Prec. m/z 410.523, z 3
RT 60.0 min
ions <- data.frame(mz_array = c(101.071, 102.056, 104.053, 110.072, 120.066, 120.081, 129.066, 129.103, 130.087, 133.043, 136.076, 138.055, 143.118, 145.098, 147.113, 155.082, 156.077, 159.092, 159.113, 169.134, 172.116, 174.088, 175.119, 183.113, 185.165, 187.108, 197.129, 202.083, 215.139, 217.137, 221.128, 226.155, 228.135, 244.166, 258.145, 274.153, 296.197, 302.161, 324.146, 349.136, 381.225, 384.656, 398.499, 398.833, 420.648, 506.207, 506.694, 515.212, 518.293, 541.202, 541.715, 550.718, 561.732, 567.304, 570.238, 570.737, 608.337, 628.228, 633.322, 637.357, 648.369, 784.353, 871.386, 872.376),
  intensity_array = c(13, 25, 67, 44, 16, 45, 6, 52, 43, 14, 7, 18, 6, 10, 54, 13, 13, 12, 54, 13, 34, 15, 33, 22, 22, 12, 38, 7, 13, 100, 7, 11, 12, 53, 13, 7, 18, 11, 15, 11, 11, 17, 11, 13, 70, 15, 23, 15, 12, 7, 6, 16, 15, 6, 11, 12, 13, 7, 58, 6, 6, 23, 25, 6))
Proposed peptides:
- MLNSGC[+57.0215]WHPK [0.99]
Modifications: carbamidomethylation on C6 | Chemical formula: C53H80N16O14S2 | Neutral mass: 1228.547 Da | Peptide ends: one end was not made by the enzyme
What each peak is:
mz,ion
217.14,a2
104.05,M immonium
147.11,y1
244.17,y2
129.10,y1-H2O
110.07,H immonium
130.09,y1-NH3
871.39,y7
784.35,y6
133.04,C(cam) immonium
159.09,W immonium
381.23,y3
226.16,y2-H2O
541.20,int. GC[+57.0215]WH
567.30,y4

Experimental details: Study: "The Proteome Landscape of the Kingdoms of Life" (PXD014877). Conditions of this sample: organism: Gallus gallus; fraction: high-pH fraction 7. Cleaved with trypsin. Fragmentation: HCD; instrument: Q Exactive.